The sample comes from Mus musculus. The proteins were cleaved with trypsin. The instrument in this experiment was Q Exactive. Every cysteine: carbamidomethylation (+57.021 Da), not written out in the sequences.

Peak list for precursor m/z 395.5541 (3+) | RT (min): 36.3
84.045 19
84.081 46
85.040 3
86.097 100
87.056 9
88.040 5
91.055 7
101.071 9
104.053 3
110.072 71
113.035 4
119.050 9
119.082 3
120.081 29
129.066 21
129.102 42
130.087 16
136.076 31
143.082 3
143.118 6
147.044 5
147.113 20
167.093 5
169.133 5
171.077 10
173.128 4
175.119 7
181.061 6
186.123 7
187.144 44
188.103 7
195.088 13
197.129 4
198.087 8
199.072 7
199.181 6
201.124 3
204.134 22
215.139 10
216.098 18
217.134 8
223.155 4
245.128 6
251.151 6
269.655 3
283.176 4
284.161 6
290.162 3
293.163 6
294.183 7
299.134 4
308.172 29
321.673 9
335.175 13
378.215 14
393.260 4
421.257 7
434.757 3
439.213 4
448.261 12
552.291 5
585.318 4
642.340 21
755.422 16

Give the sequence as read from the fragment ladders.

In neutral form, the 3+ precursor at m/z 395.5541 has a mass of 1183.640 Da.

The y series goes from the C-terminus, and its starting value is water plus a proton (19.018):
y1 147.113: +128.095 = K
y2 204.134: +57.021 = G
y3 335.175: +131.041 = M
y4 448.261: +113.086 = L/I
y5 585.318: +137.057 = H
y6 642.340: +57.022 = G
y7 755.422: +113.082 = L/I
What remains between the final y ion and the whole peptide (MH+)? 429.23 = an open gap

These steps get as far as (429.23 Da)LGHLMGK, leaving the gaps open. Read L as L or I.

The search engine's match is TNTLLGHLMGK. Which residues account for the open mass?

Gap 429.23 -> TNTL (429.222)
The peptide's calculated mass is 1183.638 Da.

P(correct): 99%
Marked peaks:
147.113,y1 +K
204.134,y2 +G
335.175,y3 +M
448.261,y4 +L
585.318,y5 +H
293.163,y5^2
642.340,y6 +G
321.673,y6^2
755.422,y7 +L
378.215,y7^2
434.757,y8^2 +L
216.098,b2 +TN
129.102,y1-18
130.087,y1-17
186.123,y2-18
198.087,b2-18
199.072,b2-17
299.134,b3-18
188.103,a2
167.093,internal-GH-28
187.144,internal-TL-28
195.088,internal-GH
197.129,internal-TL-18
215.139,internal-TL
223.155,internal-HL-28
251.151,internal-HL
308.172,internal-LGH
421.257,internal-LLGH
439.213,internal-GHLM
84.081,immonium K-17
86.097,immonium L/I
87.056,immonium N
104.053,immonium M
110.072,immonium H